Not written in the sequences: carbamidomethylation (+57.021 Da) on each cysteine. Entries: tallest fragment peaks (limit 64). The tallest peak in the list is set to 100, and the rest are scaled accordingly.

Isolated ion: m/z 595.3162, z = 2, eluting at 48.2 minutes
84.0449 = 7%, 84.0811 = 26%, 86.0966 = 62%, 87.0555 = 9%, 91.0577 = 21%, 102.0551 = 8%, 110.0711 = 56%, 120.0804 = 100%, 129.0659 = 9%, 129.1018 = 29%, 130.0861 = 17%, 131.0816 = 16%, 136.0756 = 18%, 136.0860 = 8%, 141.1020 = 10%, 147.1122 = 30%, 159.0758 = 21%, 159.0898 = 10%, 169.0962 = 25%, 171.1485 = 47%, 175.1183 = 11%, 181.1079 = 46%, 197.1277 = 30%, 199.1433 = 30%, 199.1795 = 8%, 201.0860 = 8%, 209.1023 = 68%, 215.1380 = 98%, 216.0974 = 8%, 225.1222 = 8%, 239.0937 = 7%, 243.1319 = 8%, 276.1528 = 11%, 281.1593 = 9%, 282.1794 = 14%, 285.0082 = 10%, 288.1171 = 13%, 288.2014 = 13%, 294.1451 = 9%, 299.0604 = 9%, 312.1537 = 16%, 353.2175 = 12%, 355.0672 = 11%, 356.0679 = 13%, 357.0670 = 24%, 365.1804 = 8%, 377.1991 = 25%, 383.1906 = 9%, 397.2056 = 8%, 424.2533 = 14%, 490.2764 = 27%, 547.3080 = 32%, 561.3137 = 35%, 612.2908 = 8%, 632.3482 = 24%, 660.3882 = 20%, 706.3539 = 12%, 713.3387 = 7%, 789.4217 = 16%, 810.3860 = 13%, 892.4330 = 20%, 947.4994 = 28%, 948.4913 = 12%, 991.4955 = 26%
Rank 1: EISAELGLTEK
P(correct): 99%
PTMs: none | Formula: C51H88N12O20 | Monoisotopic mass: 1188.6238 Da | Precursor error: -5.0 ppm | Matched intensity: 36% | Bond coverage: 8 of 10 | From protein: Transcriptional regulatory protein DevR (DosR) (devR, A0A0K2GH63) | Protein's organism: Nitrospira moscoviensis | Precursor neutral mass: 1188.618 Da | Order not shown by the fragments: E1-I2, S3-A4
Fragment ions: 84.0449 = E-H2O immonium; 84.0811 = K-NH3 immonium; 86.0966 = L/I immonium; 102.0551 = a1; 129.1018 = y1-H2O; 130.0861 = y1-NH3; 147.1122 = y1; 215.1380 = a2; 225.1222 = b2-H2O; 243.1319 = b2; 276.1528 = y2; 288.1171 = internal-SAE; 312.1537 = b3-H2O; 377.1991 = y3; 383.1906 = b4-H2O; 490.2764 = y4; 547.3080 = y5; 660.3882 = y6; 789.4217 = y7; 947.4994 = y9

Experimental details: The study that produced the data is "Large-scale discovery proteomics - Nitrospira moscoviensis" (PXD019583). Material from Nitrospira moscoviensis was analysed. Sample details: run type: fraction series; strain: M-1; genome: NZ_CP011801.1; material: cells; medium: NOB mineral salts medium with nitrite; setting: membrane bioreactor, steady state; extract: soluble protein fraction, high pH reversed-phase fractionated; fraction: high pH fraction 8. The protease here was trypsin. These spectra were measured on Q Exactive.